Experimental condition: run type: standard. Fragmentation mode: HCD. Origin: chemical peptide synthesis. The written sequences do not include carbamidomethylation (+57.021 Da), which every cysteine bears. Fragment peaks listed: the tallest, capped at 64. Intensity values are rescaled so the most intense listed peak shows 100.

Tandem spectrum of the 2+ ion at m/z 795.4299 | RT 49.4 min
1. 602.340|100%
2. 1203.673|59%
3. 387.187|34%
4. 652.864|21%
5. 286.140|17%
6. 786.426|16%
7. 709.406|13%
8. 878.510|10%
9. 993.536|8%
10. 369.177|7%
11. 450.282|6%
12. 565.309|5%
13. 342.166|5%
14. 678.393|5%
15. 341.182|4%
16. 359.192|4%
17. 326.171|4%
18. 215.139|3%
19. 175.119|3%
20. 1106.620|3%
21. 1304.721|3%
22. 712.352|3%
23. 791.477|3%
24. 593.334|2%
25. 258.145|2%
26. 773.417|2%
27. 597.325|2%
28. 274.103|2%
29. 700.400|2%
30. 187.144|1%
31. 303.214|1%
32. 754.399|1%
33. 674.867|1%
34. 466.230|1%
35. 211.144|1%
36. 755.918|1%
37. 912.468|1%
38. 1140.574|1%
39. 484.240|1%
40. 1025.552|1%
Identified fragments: 175.119 is y(1), 303.214 is y(2), 450.282 is y(3), 565.309 is y(4), 678.393 is y(5), 791.477 is y(6), 878.510 is y(7), 993.536 is y(8), 1106.620 is y(9), 1203.673 is y(10), 602.340 is y(10)++, 1304.721 is y(11), 652.864 is y(11)++, 709.406 is y(12)++, 286.140 is b(3), 387.187 is b(4), 484.240 is b(5), 597.325 is b(6), 712.352 is b(7), 912.468 is b(9), 1025.552 is b(10), 1140.574 is b(11), 593.334 is y(10)-H2O++, 700.400 is y(12)-H2O++, 369.177 is b(4)-H2O, 466.230 is b(5)-H2O, 258.145 is a(3), 359.192 is a(4), 786.426 is precursor-H2O++, 187.144 is int LT-CO, 211.144 is int PL, 215.139 is int LT, 326.171 is int PLD
Proposed peptide: GDLTPLDSLIDFKR 99%
Share of listed intensity explained: 95%
Observed mass: 1588.845 Da
Order taken from the database: G1-D2